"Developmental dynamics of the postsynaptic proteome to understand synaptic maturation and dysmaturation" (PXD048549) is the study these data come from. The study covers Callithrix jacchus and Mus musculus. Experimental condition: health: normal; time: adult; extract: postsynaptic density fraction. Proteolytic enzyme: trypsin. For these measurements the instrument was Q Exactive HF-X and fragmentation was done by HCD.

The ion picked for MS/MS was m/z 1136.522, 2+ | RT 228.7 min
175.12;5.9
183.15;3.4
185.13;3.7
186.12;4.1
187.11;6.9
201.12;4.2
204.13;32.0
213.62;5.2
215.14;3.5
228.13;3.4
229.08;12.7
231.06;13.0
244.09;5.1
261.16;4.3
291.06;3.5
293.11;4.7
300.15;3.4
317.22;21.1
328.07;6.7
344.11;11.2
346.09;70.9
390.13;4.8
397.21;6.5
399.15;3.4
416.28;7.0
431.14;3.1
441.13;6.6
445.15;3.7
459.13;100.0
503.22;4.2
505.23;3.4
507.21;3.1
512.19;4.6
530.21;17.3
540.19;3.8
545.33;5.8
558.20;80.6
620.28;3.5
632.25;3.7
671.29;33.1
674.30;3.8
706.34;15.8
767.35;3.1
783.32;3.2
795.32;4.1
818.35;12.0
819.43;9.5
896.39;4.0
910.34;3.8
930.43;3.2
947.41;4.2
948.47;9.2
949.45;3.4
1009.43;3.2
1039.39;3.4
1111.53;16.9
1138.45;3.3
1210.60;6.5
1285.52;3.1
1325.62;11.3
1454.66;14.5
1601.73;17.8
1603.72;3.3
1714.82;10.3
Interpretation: (+42.01)-ADDDVLFEDVYELC(+58.01)EVIGK [fairly high, 90%]
Modifications: acetylation on the N-terminus and carboxymethylation on C14; Intensity explained: 82%; Cleavages seen: 15 of 18; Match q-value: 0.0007; Observed mass: 2271.029 Da
Labelled peaks:
204.13  y2
317.22  y3
416.28  y4
545.33  y5
706.34  y6
948.47  y8
1111.53  y9
1210.60  y10
1325.62  y11
1454.66  y12
1601.73  y13
1714.82  y14
229.08  b2
344.11  b3
459.13  b4
558.20  b5
671.29  b6
818.35  b7
186.12  y2-H2O
187.11  y2-NH3
441.13  b4-H2O
540.19  b5-H2O
431.14  a4
530.21  a5
231.06  DD internal
261.16  LF internal
291.06  C(+58.01)E internal
293.11  YE internal
346.09  DDD internal
390.13  C(+58.01)EV internal
445.15  DDDV internal
503.22  LC(+58.01)EV internal
505.23  LFED internal
507.21  EDVY internal